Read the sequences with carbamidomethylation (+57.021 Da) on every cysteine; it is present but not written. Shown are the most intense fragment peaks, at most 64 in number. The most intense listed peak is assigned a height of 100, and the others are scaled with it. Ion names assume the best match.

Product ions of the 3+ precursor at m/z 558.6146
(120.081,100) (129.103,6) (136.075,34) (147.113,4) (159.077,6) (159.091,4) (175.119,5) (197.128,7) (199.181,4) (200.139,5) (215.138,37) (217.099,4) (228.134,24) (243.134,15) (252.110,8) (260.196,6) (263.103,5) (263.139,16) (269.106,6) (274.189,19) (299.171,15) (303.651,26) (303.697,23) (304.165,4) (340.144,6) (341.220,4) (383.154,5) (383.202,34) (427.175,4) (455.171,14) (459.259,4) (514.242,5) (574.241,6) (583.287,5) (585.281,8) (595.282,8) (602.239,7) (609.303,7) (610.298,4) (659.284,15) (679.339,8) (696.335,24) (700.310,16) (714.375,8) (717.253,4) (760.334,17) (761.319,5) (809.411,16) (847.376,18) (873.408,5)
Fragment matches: 383.202 is y3 | 514.242 is y4 | 585.281 is y5 | 700.310 is y6 | 847.376 is y7 | 228.134 is b2 | 341.220 is b3 | 714.375 is b7 | 200.139 is a2 | 340.144 is internal-AMH | 455.171 is internal-DAMH | 120.081 is imm. F
Call: INIQSSAIFDAMHNL (prob. 0.99)
Mass error: -1.4 ppm | Explained intensity: 38% | Backbone bonds with an ion: 8 of 14 | Protein match: UPF0237 protein SMU_72 (SMU_72, Q8DWH8) | Residues: 74-88 | Protein's organism: Streptococcus mutans

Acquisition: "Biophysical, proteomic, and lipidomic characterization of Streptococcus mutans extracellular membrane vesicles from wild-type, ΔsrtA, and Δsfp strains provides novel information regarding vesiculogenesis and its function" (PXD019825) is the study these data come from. This one is from Streptococcus mutans serotype C. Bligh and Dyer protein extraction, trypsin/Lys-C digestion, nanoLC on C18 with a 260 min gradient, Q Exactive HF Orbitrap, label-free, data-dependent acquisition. The sample: material: cytoplasmic membrane; medium: Terleckyj defined medium; genotype: wild type. Protease: trypsin. Spectrometer: Q Exactive HF.